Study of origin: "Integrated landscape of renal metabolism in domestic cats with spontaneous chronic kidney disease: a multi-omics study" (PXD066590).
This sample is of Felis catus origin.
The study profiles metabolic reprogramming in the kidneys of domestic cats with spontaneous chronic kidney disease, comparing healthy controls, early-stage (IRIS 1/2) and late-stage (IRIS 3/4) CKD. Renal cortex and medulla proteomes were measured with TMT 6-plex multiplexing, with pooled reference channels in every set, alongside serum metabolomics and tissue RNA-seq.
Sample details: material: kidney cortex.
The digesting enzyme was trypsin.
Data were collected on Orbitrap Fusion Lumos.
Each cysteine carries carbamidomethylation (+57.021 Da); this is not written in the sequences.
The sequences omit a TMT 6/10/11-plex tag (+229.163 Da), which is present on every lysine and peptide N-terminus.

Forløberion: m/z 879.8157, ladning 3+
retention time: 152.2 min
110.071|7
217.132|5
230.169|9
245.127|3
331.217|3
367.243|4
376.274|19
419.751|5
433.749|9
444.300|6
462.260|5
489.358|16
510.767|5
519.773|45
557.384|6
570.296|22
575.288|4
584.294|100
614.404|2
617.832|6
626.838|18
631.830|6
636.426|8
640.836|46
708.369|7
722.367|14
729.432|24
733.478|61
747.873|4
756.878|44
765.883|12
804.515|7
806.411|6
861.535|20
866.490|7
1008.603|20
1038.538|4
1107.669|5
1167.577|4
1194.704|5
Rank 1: TLIGDHGDELYSVFGAPFLK
Certainty: 0.99
Molecular formula: C118[13C]8H191N25[15N]2O34 | Theoretical neutral mass: 2636.4256 Da | Error: -0.1 ppm | Cleavages seen: 19 of 19
Marked peaks:
376.274 y1
489.358 y2
636.426 y3
733.478 y4
367.243 y4(2+)
804.515 y5
861.535 y6
1008.603 y7
1107.669 y8
1194.704 y9
331.217 b1
444.300 b2
557.384 b3
614.404 b4
729.432 b5
866.490 b6
433.749 b6(2+)
462.260 b7(2+)
1038.538 b8
519.773 b8(2+)
1167.577 b9
584.294 b9(2+)
640.836 b10(2+)
722.367 b11(2+)
765.883 b12(2+)
510.767 b8-H2O(2+)
575.288 b9-H2O(2+)
631.830 b10-H2O(2+)
756.878 b12-H2O(2+)
806.411 b13-H2O(2+)
217.132 PF-CO internal
245.127 PF internal
110.071 imm. H
230.169 cleaved tag